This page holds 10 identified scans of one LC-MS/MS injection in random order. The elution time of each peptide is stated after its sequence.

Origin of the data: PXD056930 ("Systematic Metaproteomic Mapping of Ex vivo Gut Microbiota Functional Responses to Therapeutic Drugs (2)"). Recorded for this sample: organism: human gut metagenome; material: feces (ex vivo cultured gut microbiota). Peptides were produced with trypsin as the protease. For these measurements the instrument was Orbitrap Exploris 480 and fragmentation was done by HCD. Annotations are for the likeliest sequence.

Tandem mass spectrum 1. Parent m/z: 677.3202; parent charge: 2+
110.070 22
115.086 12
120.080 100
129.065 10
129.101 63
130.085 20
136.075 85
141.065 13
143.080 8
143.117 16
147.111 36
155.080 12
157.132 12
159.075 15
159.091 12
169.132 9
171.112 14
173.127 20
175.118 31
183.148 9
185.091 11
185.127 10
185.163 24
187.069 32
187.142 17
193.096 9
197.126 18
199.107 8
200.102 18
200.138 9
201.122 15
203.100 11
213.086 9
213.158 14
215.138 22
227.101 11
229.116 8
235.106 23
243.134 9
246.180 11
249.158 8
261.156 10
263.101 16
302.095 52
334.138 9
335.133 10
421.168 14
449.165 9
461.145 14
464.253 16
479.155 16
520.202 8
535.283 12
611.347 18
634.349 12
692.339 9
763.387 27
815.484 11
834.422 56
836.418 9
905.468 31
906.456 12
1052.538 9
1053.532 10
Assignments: 147.111 (y1 +K) | 246.180 (y2 +V) | 464.253 (y4 +SM) | 535.283 (y5 +A) | 634.349 (y6 +V) | 763.387 (y7 +E) | 834.422 (y8 +A) | 905.468 (y9 +A) | 1052.538 (y10 +F) | 187.069 (b2 +AD) | 302.095 (b3 +D) | 449.165 (b4 +F) | 520.202 (b5 +A) | 129.101 (y1-18) | 130.085 (y1-17) | 159.075 (a2) | 421.168 (a4) | 334.138 (DFA internal) | 120.080 (imm(F)) | 1053.532 (y10 M+1)
Best candidate: ADDFAAEVASMVK, probability 99%
Recorded at 48.2 min

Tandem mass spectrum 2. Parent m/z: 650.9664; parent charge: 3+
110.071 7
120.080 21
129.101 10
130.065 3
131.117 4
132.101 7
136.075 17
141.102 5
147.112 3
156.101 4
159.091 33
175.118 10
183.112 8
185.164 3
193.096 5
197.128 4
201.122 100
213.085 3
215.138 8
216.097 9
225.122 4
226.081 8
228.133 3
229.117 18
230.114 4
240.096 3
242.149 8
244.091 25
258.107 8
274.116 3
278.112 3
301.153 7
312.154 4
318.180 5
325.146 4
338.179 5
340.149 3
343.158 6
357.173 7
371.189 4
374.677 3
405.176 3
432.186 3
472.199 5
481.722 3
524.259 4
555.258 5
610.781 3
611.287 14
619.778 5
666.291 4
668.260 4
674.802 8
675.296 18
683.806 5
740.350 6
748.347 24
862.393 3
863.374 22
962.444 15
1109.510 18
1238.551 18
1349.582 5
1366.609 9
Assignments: 175.118 (y1 +R) | 338.179 (y2 +Y) | 524.259 (y3 +W) | 611.287 (y4 +S) | 748.347 (y5 +H) | 374.677 (y5^2) | 863.374 (y6 +D) | 432.186 (y6^2) | 962.444 (y7 +V) | 481.722 (y7^2) | 1109.510 (y8 +F) | 555.258 (y8^2) | 1238.551 (y9 +E) | 619.778 (y9^2) | 1366.609 (y10 +Q) | 683.806 (y10^2) | 740.350 (y11^2 +I) | 229.117 (b2 +DL) | 343.158 (b3 +N) | 472.199 (b4 +E) | 1349.582 (y10-17) | 674.802 (y10-18^2) | 675.296 (y10-17^2) | 325.146 (b3-18) | 201.122 (a2) | 216.097 (NE-28 internal) | 226.081 (NE-18 internal) | 228.133 (LN internal) | 240.096 (QE-18 internal) | 242.149 (IQ internal) | 244.091 (NE internal) | 258.107 (QE internal) | 274.116 (SW internal) | 357.173 (LNE internal) | 371.189 (EIQ internal) | 405.176 (QEF internal) | 110.071 (imm(H)) | 120.080 (imm(F)) | 136.075 (imm(Y)) | 159.091 (imm(W))
Best candidate: DLNEIQEFVDHSWYR, probability 90%
Recorded at 54.9 min

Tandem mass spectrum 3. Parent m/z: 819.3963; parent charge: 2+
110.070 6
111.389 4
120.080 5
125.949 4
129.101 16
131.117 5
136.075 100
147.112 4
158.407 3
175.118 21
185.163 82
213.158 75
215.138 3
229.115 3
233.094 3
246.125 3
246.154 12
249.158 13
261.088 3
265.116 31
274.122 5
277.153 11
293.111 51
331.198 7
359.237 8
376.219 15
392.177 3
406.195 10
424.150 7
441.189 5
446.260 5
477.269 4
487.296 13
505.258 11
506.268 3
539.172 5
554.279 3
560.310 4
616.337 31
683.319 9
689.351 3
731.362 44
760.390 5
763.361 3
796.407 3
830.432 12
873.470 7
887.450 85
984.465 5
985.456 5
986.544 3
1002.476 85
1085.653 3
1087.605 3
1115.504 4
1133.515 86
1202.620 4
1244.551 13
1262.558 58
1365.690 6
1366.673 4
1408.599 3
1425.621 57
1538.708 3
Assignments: 175.118 (y1 +R) | 246.154 (y2 +A) | 359.237 (y3 +L) | 487.296 (y4 +Q) | 616.337 (y5 +E) | 731.362 (y6 +D) | 830.432 (y7 +V) | 887.450 (y8 +G) | 1002.476 (y9 +D) | 1133.515 (y10 +M) | 1262.558 (y11 +E) | 1425.621 (y12 +Y) | 1538.708 (y13 +L) | 213.158 (b2 +VL) | 376.219 (b3 +Y) | 505.258 (b4 +E) | 984.465 (y9-18) | 985.456 (y9-17) | 1115.504 (y10-18) | 1244.551 (y11-18) | 1408.599 (y12-17) | 185.163 (a2) | 477.269 (a4) | 233.094 (EM-28 internal) | 249.158 (LY-28 internal) | 261.088 (EM internal) | 265.116 (YE-28 internal) | 277.153 (LY internal) | 293.111 (YE internal) | 406.195 (LYE internal) | 424.150 (YEM internal) | 136.075 (imm(Y))
Best candidate: VLYEMDGVDEQLAR, probability 99%
Recorded at 35.1 min

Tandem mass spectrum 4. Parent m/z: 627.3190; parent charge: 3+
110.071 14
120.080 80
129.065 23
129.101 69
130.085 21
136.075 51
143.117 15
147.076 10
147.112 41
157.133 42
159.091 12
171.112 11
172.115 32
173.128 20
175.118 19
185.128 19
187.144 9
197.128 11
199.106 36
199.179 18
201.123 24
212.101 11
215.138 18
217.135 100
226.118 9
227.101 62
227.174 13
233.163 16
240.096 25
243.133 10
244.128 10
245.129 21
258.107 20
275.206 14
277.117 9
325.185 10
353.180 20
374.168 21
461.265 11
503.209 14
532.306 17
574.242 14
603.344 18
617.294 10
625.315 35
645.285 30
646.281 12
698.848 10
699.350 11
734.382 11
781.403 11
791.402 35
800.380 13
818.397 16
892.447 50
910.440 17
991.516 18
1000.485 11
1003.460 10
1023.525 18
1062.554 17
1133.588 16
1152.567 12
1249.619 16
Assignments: 147.112 (y1 +K) | 275.206 (y2 +K) | 461.265 (y4 +GE) | 532.306 (y5 +A) | 603.344 (y6 +A) | 734.382 (y7 +M) | 791.402 (y8 +G) | 892.447 (y9 +T) | 991.516 (y10 +V) | 1062.554 (y11 +A) | 1133.588 (y12 +A) | 818.397 (y16^2) | 245.129 (b2 +ML) | 129.101 (y1-18) | 130.085 (y1-17) | 217.135 (a2) | 374.168 (PEF internal) | 503.209 (PEFE internal) | 574.242 (PEFEA internal) | 645.285 (PEFEAA internal) | 120.080 (imm(F))
Best candidate: MLPEFEAAVTGMAAGEKK, probability 90%
Looks chimeric with: EQLIFPEIEYDKIDK (3+, m/z 627.33): 258.107 (b2) | 781.403 (y6) | 910.440 (y7) | 1023.525 (y8) | 1152.567 (y9) | 1249.619 (y10)
Recorded at 43.5 min

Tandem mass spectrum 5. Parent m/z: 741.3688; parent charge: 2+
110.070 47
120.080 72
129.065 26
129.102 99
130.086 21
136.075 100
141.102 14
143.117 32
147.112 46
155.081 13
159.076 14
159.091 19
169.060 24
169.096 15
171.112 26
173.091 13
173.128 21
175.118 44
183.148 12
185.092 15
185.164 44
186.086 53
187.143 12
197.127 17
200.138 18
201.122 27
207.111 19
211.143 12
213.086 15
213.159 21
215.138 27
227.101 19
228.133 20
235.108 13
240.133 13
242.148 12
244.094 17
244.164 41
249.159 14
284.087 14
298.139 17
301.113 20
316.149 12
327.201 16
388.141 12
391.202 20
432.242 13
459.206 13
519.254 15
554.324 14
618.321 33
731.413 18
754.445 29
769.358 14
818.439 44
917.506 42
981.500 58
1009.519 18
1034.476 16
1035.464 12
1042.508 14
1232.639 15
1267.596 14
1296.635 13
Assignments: 147.112 (y1 +K) | 244.164 (y2 +P) | 391.202 (y3 +M(+15.99)) | 519.254 (y4 +Q) | 618.321 (y5 +V) | 731.413 (y6 +I) | 818.439 (y7 +S) | 981.500 (y8 +Y) | 1296.635 (y11 +DSL) | 186.086 (b2 +GQ) | 301.113 (b3 +D) | 388.141 (b4 +S) | 129.102 (y1-18) | 130.086 (y1-17) | 327.201 (y3-64) | 554.324 (y5-64) | 754.445 (y7-64) | 917.506 (y8-64) | 1232.639 (y11-64) | 169.060 (b2-17) | 284.087 (b3-17) | 298.139 (DSL-18 internal) | 316.149 (DSL internal) | 136.075 (imm(Y))
Best candidate: GQDSLYSIVQM(+15.99)PK, probability 99%
Recorded at 33.3 min

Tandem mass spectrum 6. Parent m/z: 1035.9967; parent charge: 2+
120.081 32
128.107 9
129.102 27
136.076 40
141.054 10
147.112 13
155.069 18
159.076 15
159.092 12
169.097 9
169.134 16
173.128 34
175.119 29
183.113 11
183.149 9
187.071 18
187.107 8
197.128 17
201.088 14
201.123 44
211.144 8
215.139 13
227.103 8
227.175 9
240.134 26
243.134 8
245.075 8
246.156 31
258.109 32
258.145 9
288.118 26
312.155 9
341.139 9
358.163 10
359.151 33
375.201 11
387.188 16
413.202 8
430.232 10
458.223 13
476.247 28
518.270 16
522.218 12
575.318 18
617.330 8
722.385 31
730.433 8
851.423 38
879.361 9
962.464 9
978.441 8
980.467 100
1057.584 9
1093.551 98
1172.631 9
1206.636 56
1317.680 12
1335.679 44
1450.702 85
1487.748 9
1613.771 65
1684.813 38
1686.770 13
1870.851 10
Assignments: 175.119 (y1 +R) | 246.156 (y2 +A) | 375.201 (y3 +E) | 476.247 (y4 +T) | 575.318 (y5 +V) | 722.385 (y6 +F) | 851.423 (y7 +E) | 980.467 (y8 +E) | 1093.551 (y9 +I) | 1206.636 (y10 +L) | 1335.679 (y11 +E) | 1450.702 (y12 +D) | 1613.771 (y13 +Y) | 1684.813 (y14 +A) | 1870.851 (y16 +GE) | 201.123 (b2 +VT) | 258.145 (b3 +G) | 387.188 (b4 +E) | 458.223 (b5 +A) | 978.441 (b9) | 962.464 (y8-18) | 1317.680 (y11-18) | 183.113 (b2-18) | 240.134 (b3-18) | 173.128 (a2) | 430.232 (a5) | 159.076 (TG internal) | 187.071 (GE internal) | 201.088 (EA internal) | 215.139 (EL-28 internal) | 227.175 (LI internal) | 243.134 (EL internal) | 245.075 (DE internal) | 258.109 (GEA internal) | 288.118 (TGE internal) | 358.163 (DEL internal) | 120.081 (imm(F)) | 136.076 (imm(Y))
Best candidate: VTGEAYDELIEEFVTEAR, probability 99%
Recorded at 55.2 min

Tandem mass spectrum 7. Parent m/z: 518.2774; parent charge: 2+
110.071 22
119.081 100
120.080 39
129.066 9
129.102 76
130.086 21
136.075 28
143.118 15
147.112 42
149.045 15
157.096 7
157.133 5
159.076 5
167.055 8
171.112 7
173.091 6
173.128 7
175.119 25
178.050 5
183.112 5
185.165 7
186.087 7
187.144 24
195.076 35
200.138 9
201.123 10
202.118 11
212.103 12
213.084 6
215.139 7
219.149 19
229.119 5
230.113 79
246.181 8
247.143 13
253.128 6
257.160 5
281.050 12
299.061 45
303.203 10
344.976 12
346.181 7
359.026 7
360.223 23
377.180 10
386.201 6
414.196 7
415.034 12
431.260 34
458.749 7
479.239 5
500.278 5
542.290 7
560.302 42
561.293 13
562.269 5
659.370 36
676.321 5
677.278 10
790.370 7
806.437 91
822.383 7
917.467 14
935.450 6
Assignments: 147.112 (y1 +K) | 246.181 (y2 +V) | 303.203 (y3 +G) | 360.223 (y4 +G) | 431.260 (y5 +A) | 560.302 (y6 +E) | 659.370 (y7 +V) | 806.437 (y8 +F) | 230.113 (b2 +TQ) | 377.180 (b3 +F) | 676.321 (b6 +VEA) | 790.370 (b8 +GG) | 129.102 (y1-18) | 130.086 (y1-17) | 542.290 (y6-18) | 917.467 (y9-17) | 458.749 (y9-18^2) | 212.103 (b2-18) | 213.084 (b2-17) | 202.118 (a2) | 129.066 (AG internal) | 157.096 (GV internal) | 186.087 (AGG internal) | 201.123 (VE-28 internal) | 219.149 (FV-28 internal) | 229.119 (VE internal) | 247.143 (FV internal) | 120.080 (imm(F))
Best candidate: TQFVEAGGVK, probability 99%
Recorded at 18.6 min

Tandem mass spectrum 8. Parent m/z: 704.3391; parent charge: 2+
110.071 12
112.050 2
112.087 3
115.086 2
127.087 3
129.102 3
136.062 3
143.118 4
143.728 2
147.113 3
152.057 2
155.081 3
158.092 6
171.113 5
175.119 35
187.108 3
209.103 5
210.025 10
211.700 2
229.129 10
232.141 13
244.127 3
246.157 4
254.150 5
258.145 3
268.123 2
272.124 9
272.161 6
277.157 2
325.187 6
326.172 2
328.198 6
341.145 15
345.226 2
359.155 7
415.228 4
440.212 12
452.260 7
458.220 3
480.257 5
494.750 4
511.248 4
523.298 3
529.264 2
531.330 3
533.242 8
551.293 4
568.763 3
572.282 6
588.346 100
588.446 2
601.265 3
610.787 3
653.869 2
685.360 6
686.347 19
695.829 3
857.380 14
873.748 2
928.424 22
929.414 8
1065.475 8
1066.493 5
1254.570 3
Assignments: 175.119 (y1 +R) | 232.141 (y2 +G) | 572.282 (y5 +PQD) | 857.380 (y8 +GNN) | 928.424 (y9 +A) | 1065.475 (y10 +H) | 533.242 (y10^2) | 568.763 (y11^2 +A) | 171.113 (b2 +GL) | 272.161 (b3 +T) | 480.257 (b5 +AH) | 551.293 (b6 +A) | 158.092 (y1-17) | 254.150 (b3-18) | 325.187 (b4-18) | 458.220 (b10-18^2) | 143.118 (a2) | 452.260 (a5) | 523.298 (a6) | 695.829 (precursor-17^2) | 341.145 (PQD internal) | 110.071 (imm(H)) | 112.087 (imm(R-17))
Best candidate: GLTAHAGNNPQDGR, probability 99%
Recorded at 8.8 min

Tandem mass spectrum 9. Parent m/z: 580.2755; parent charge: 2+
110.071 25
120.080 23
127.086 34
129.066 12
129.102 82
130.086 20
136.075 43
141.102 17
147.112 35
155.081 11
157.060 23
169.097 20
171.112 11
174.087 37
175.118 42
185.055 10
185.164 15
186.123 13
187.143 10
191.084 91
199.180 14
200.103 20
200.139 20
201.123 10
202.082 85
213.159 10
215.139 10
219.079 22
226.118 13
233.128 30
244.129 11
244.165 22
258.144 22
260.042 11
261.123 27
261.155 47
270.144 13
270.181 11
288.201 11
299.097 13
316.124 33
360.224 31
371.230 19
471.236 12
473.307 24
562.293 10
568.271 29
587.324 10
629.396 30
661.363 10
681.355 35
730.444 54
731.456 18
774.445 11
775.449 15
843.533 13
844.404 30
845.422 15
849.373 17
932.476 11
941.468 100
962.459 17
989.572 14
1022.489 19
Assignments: 175.118 (y1 +R) | 568.271 (y4 +YTE) | 681.355 (y5 +I) | 941.468 (y7 +PY) | 471.236 (y7^2) | 219.079 (b2 +M(+15.99)A) | 155.081 (b2-64) | 191.084 (a2) | 136.075 (imm(Y))
Best candidate: M(+15.99)APYIYTER, probability 99%
Recorded at 22.9 min

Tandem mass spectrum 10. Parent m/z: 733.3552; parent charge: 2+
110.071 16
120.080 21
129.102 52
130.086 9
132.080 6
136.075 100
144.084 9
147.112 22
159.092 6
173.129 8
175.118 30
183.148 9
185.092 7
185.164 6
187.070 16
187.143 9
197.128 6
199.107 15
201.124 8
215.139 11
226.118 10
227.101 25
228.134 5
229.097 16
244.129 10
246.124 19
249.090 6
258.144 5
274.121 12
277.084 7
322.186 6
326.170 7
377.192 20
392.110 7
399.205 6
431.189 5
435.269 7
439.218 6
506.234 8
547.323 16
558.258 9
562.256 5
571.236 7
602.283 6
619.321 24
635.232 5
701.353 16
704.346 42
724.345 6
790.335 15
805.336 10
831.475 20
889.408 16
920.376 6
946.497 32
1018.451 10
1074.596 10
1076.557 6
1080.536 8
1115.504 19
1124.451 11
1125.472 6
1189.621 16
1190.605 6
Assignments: 175.118 (y1 +R) | 377.192 (y3 +AM) | 506.234 (y4 +E) | 619.321 (y5 +L) | 831.475 (y7 +VI) | 946.497 (y8 +D) | 1074.596 (y9 +K) | 1189.621 (y10 +D) | 277.084 (b2 +M(+15.99)E) | 392.110 (b3 +D) | 635.232 (b5 +KD) | 571.236 (b5-64) | 249.090 (a2) | 701.353 (precursor-64^2) | 724.345 (precursor-18^2)
Best candidate: M(+15.99)EDKDVILEAMR, probability 99%
Recorded at 31.6 min